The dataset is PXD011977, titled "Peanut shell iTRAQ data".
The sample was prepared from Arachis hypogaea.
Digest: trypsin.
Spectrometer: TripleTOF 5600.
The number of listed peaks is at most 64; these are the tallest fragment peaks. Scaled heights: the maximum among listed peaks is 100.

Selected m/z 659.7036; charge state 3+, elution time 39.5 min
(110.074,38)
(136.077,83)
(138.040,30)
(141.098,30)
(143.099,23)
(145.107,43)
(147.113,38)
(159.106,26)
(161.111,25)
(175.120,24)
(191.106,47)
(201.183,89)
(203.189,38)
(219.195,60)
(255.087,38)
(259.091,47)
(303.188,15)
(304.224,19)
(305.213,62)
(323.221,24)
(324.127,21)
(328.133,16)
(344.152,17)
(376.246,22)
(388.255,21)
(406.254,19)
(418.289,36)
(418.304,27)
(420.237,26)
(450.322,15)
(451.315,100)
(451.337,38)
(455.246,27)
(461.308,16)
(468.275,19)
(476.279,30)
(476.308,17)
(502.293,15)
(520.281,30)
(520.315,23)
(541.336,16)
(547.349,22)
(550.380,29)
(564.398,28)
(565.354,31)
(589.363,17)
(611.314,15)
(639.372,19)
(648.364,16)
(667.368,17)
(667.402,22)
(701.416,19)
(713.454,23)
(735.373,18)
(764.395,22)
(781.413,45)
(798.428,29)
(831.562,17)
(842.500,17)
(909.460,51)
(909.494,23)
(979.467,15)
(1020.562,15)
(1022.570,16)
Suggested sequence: [iTRAQ8plex]-TNFNQILEYVK[iTRAQ8plex]
Estimated confidence: almost certain
PTMs: an iTRAQ 8-plex tag on the N-terminus and an iTRAQ 8-plex tag on K11; Elemental formula: C77[13C]14H145N21[15N]2O25; Monoisotopic mass: 1976.1192 Da; Share of listed intensity explained: 28%; Bonds covered: 9 of 10; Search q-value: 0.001; Precursor neutral mass: 1976.089 Da; Order not shown by the fragments: N2-F3
Peaks accounted for:
  451.315 y1
  136.077 imm(Y)
  305.213 tag ion
  909.460 b5
  781.413 b4
  550.380 y2
  713.454 y3
  764.395 b4-NH3
  406.254 b1
  639.372 a3
  842.500 y4
  667.368 b3
  1022.570 b6
  502.293 b2-H2O